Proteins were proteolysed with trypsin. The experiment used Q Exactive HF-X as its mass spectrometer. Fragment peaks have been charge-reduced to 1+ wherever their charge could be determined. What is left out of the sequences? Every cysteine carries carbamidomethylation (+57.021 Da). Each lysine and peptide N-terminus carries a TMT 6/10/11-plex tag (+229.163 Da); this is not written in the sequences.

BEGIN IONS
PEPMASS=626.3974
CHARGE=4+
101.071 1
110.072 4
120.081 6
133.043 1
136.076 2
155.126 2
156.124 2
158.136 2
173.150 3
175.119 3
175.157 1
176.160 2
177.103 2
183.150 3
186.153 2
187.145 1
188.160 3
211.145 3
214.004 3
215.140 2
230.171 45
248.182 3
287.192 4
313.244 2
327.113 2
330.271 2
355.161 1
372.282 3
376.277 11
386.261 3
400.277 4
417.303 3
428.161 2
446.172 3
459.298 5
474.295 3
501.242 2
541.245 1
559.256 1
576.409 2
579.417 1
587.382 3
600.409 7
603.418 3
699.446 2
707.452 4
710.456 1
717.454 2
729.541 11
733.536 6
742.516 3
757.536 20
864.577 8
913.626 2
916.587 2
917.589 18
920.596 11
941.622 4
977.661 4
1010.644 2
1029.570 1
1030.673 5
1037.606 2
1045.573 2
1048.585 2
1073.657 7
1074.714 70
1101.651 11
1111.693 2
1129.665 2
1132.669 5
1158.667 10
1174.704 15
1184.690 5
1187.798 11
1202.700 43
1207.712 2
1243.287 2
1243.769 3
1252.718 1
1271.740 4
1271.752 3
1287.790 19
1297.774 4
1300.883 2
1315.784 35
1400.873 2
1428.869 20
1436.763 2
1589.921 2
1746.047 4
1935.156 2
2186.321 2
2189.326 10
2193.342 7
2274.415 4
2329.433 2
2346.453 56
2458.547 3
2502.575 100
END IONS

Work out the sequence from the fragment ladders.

The precursor m/z of 626.3974 at charge 4+ translates to a neutral mass of 2501.560 Da.

y ladder as read from the C-terminus, with water plus a proton (19.018) as the base:
y1 376.277: +357.259 = K(+229.16)
y2 733.536: +357.259 = K(+229.16)
y3 864.577: +131.041 = M
y4 977.661: +113.084 = L/I
y5 1074.714: +97.053 = P
y6 1187.798: +113.084 = L/I
y7 1300.883: +113.085 = L/I
y(n) 1746.047: +445.164 = a gap (residues unknown)
Interval from the last y ion to the full peptide (MH+): 756.52 = a gap (residues unknown)

Here is the b series, read from the N-terminus and starting from a proton (1.007):
b1 287.192: +286.185 = G with the terminal +229.16
b2 400.277: +113.085 = L/I
b3 757.536: +357.259 = K(+229.16)
b5 941.622: +184.086 = a gap consistent with P + S
b6 1101.651: +160.029 = C(+57.02)
b7 1202.700: +101.049 = T
b8 1315.784: +113.084 = L/I
b9 1428.869: +113.085 = L/I

What the steps support is GLK(184.086 Da)CTLLPLMKK; they leave the rest open. L is written for L/I.

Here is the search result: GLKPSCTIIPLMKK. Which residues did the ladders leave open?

- PS: calculated 184.085, observed 184.086
Whole peptide: calculated 2501.561 Da, measured 2501.560.

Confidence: very high, 99%
Annotation: 2502.575 is prec, 1074.714 is y5, 230.171 is whole tag, 1202.700 is b7, 1315.784 is b8, 1428.869 is b9, 757.536 is b3, 1287.790 is a8, 1174.704 is a7, 376.277 is y1, 729.541 is a3, 1101.651 is b6, 1187.798 is y6, 864.577 is y3, 1073.657 is a6, 733.536 is y2, 1184.690 is b7-H2O, 287.192 is b1, 977.661 is y4, 1297.774 is b8-H2O, 941.622 is b5, 1746.047 is y11, 400.277 is b2, 372.282 is a2, 446.172 is PSCT internal, 913.626 is a5, 699.446 is PLMK internal, 1300.883 is y7, 1400.873 is a9, 559.256 is PSCTI internal, 133.043 is imm(C(cam))